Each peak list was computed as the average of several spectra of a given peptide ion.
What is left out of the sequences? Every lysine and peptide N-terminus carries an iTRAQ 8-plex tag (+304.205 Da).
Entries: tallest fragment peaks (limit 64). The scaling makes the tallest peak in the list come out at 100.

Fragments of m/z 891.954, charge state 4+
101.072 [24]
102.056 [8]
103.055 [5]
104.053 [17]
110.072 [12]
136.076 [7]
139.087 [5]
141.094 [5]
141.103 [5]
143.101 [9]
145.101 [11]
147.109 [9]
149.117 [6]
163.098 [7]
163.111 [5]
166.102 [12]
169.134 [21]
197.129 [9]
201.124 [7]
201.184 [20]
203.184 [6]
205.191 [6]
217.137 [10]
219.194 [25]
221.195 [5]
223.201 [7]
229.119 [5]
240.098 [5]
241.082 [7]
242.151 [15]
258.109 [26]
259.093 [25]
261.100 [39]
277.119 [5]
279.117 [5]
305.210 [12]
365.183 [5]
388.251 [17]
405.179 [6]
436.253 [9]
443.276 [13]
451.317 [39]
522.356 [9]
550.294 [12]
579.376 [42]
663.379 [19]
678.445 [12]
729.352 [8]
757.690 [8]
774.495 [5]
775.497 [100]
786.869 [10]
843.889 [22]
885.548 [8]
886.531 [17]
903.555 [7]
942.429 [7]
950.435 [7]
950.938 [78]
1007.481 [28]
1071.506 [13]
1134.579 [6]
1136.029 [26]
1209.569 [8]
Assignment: MNIIN(deam)GGEHADN(deam)NVDIQEFMIQPVGAK
Confidence in the match: leaning, 80%
Also possible: MNIIN(deam)GGEHADNN(deam)VDIQEFMIQPVGAK (doubtful, 20%)
These differ only in where the modification sits.
Protein match: Enolase (eno, P0A6P9)
Protein positions: 151-177
Assignments (best match): y5 = 775.497, b15(2+) = 950.938, y3 = 579.376, y1 = 451.317, b16(2+) = 1007.481, internal QE = 258.109, b18(2+) = 1136.029, immonium Q = 101.072, b13(2+) = 843.889, internal PV-CO = 169.134, b3 = 663.379, y6-NH3 = 886.531, y5(2+) = 388.251, immonium M = 104.053, internal IQ = 242.151, b17(2+) = 1071.506, immonium H = 110.072, b2 = 550.294, y4 = 678.445, whole tag = 305.210, b12(2+) = 786.869, b1 = 436.253, y2 = 522.356, internal PV = 197.129, immonium E = 102.056, b11(2+) = 729.352, b19(2+) = 1209.569, b15-NH3(2+) = 942.429, internal IN(deam)-CO = 201.124, y6 = 903.555, b8 = 1134.579, internal QEF = 405.179, internal IN(deam) = 229.119, internal EF = 277.119, internal QE-H2O = 240.098, internal FM = 279.117

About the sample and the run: The sample under study is from Escherichia coli. Fragmentation type: HCD.